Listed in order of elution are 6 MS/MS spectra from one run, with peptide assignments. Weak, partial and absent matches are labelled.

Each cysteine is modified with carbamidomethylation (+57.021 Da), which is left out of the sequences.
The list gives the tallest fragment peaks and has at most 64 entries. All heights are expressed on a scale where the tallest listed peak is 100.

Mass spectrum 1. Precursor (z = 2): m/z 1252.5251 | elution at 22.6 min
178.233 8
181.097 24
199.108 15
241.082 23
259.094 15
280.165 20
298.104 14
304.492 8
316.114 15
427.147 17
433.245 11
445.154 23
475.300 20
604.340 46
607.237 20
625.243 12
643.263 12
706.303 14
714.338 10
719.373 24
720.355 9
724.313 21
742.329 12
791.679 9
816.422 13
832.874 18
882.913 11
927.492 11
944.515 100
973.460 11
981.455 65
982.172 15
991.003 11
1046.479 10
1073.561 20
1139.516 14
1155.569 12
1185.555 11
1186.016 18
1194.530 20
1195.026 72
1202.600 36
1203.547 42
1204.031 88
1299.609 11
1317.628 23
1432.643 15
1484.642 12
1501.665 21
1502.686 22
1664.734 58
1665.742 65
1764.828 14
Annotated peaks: y8 (944.515); y14-H3PO4 iso1 (1665.742); y17-H3PO4 2+ (981.455); y14-H3PO4 (1664.734); y5 (604.340); precursor-H3PO4 2+ (1203.547); y10 (1202.600); internal PT-H2O (181.097); y6 (719.373); b4 (445.154); y11 (1317.628); internal EE-H2O (241.082); b7-H2O (724.313); y13-H3PO4 (1501.665); y4 (475.300); y9 (1073.561); y14-H3PO4 2+ (832.874); b4-H2O (427.147); b3 (316.114); internal PT (199.108); internal EE (259.094); y12 (1432.643); b3-H2O (298.104); b6 (643.263); b7 (742.329); b6-H2O (625.243); y11-H2O (1299.609); y10-NH3 (1185.555); y8-NH3 (927.492)
Putative IDs:
#1 EGEEPTVYS(ph)DDEEPKDETARK (prob. 99%)
PTMs: phosphorylation on S9 | Calculated monoisotopic mass: 2503.0276 Da | Explained intensity: 63%

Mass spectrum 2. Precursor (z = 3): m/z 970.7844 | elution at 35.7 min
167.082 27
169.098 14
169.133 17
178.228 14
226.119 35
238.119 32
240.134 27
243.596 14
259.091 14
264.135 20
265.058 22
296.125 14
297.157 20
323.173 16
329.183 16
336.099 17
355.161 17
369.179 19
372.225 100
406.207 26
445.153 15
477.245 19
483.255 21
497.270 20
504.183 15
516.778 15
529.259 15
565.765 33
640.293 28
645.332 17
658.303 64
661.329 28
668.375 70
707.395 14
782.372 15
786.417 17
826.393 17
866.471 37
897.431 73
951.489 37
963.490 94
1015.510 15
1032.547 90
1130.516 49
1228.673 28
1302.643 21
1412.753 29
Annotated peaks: y3 (372.225); y10-H3PO4 (1032.547); b9 (897.431); y6 (668.375); b6 (658.303); y10 (1130.516); y8 (866.471); internal QP (226.119); y10 2+ (565.765); y14-H3PO4 (1412.753); b6-H2O (640.293); y12-H3PO4 (1228.673); internal PAA (240.134); internal S(ph)P (265.058); y4-NH3 (483.255); b14-H3PO4 (1302.643); internal PAQ (297.157); b7-H2O 2+ (369.179); b8 (826.393); b5 (529.259); internal PAS(ph)PA (504.183); y10-H3PO4 2+ (516.778); internal PA (169.098); internal EE (259.091)
Putative IDs:
#1 AAEEKEPAAPAS(ph)PAPSPVPS(ph)PTPAQPQK (prob. 90%)
PTMs: phosphorylation on S12 and phosphorylation on S20 | Calculated monoisotopic mass: 2909.3249 Da | Explained intensity: 62%

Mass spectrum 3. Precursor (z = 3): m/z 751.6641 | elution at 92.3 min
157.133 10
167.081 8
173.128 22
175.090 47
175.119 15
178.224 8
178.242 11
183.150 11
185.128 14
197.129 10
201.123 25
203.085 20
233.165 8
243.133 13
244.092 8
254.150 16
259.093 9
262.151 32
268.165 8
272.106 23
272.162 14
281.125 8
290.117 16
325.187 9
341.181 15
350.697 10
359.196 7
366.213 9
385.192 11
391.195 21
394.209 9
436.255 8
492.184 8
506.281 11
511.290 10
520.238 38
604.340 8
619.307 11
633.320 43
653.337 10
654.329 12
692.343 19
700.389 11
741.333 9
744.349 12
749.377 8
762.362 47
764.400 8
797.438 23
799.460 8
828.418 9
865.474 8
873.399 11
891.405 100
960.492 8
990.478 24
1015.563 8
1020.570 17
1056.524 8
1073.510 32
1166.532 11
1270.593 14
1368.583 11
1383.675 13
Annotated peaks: y7 (891.405); y6 (762.362); a2 (175.090); y5 (633.320); y4 (520.238); y2 (262.151); y9-H3PO4 (1073.510); internal SI (201.123); y8 (990.478); b3-H2O (272.106); internal SI-CO (173.128); y3 (391.195); b2 (203.085); internal SIA-H2O (254.150); b3 (290.117); y1 (175.119); internal SIA (272.162); internal IA (185.128); internal EL (243.133); y6-H2O (744.349); y7-H2O (873.399); b4-H2O (385.192); internal IA-CO (157.133); y12-H3PO4 2+ (741.333); internal EE (259.093)
Putative IDs:
#1 AMSIASILT(ph)NT(ph)VEELEESR (prob. 75%)
#2 AMSIAS(ph)ILTNT(ph)VEELEESR (prob. 15%)
#3 AMSIAS(ph)ILT(ph)NTVEELEESR (prob. 5%)
Positional isomers that this scan does not fully resolve.

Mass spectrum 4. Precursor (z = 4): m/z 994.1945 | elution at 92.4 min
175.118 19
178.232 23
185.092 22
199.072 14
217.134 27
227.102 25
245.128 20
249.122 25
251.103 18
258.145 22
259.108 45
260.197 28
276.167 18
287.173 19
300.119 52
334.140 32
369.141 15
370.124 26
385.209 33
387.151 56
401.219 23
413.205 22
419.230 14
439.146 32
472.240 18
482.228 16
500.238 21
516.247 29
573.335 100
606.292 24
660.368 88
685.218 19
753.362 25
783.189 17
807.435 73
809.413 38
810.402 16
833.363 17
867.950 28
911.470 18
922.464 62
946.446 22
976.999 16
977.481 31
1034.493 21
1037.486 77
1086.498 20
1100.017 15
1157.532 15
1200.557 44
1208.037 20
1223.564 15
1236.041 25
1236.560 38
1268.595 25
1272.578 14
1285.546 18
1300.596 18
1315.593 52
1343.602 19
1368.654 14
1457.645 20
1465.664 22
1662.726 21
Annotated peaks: y5 (573.335); y6 (660.368); y9 (1037.486); y7 (807.435); y8 (922.464); internal SPSD (387.151); y11 (1315.593); internal PSD (300.119); b2-H2O (259.108); y10 (1200.557); internal ISPS (385.209); b3 (334.140); b5-H2O (516.247); internal PF-CO (217.134); a2 (249.122); y23-H3PO4 2+ (1236.041); internal GIS (258.145); internal PSDI (413.205); internal SP (185.092); b9 (946.446); y27-H3PO4 2+ (1465.664); y14 (1662.726); internal PF (245.128); y25-H3PO4 2+ (1343.602); y1 (175.118); y5 2+ (287.173); y2 (276.167); internal SY (251.103); b8 (833.363)
Putative IDs:
#1 EFGISPSDIPFSQGGGSRPDLS(ph)PSYDYDDFSPSITR (prob. 65%)
#2 EFGISPSDIPFSQGGGS(ph)RPDLSPSYDYDDFSPSITR (prob. 15%)
#3 EFGISPSDIPFS(ph)QGGGSRPDLSPSYDYDDFSPSITR (prob. 5%)
Positional isomers that this scan does not fully resolve.

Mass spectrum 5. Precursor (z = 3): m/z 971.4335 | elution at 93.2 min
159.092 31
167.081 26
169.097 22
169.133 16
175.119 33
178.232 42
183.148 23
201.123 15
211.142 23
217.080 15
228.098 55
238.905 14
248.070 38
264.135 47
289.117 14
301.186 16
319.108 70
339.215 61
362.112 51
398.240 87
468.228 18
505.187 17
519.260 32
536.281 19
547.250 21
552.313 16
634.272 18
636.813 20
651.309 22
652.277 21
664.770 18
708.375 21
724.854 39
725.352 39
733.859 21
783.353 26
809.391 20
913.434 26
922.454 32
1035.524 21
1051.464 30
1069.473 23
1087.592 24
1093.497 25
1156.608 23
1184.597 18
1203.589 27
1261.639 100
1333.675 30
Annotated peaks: y4 (398.240); b3 (319.108); internal PPS(ph) (362.112); b2 (248.070); imm(W) (159.092); y11 (1203.589); y14-H3PO4 2+ (733.859); internal PTSNF (547.250); y6 (652.277); y12-H3PO4 2+ (636.813); b4 (505.187); y3 (301.186)
Putative IDs:
#1 SCAWPTSNFSPLPPS(ph)PPIMISS(ph)PPGK (prob. 50%)
#2 SCAWPTSNFSPLPPS(ph)PPIMIS(ph)SPPGK (prob. 30%)
Positional isomers that this scan does not fully resolve.

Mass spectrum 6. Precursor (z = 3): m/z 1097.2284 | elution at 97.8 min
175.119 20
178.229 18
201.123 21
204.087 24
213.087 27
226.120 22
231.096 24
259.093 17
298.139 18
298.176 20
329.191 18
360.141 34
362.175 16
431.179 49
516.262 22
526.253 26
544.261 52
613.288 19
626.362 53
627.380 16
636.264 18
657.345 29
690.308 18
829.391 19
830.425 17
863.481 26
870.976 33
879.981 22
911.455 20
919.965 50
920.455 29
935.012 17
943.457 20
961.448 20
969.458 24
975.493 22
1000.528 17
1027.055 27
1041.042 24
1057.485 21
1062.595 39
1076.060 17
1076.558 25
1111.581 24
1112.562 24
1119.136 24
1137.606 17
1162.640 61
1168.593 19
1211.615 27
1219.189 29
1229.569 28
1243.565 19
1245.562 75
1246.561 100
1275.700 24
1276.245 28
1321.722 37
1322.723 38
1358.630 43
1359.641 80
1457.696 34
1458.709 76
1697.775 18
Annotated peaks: y6 (626.362); b5 (544.261); y18-H3PO4 2+ (919.965); b4 (431.179); b3 (360.141); b6 (657.345); b2-H2O (213.087); b5-H2O (526.253); y9-H3PO4 (863.481); y21-H3PO4 2+ iso1 (1076.558); y22-H3PO4 2+ (1111.581); b2 (231.096); y9 (961.448); internal PLS (298.176); y1 (175.119); y3 (329.191); y21-H3PO4 2+ (1076.060)
Putative IDs:
#1 TEEAILISLAALQPGLTQVGS(ph)RPAS(ph)PLSGPR (prob. 60%)
#2 TEEAILISLAALQPGLT(ph)QVGSRPAS(ph)PLSGPR (prob. 30%)
Positional isomers that this scan does not fully resolve.

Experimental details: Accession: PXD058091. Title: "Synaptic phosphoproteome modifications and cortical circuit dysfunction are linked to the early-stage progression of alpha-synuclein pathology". The sample was prepared from Mus musculus. Experimental condition: strain: C57; material: sensorimotor cortex homogenate; treatment: alpha-synuclein preformed fibrils; time: 3 months post-injection; extract: phosphopeptide enrichment (PolyMAC). The protease used was trypsin. Setup: Orbitrap Fusion Lumos, HCD.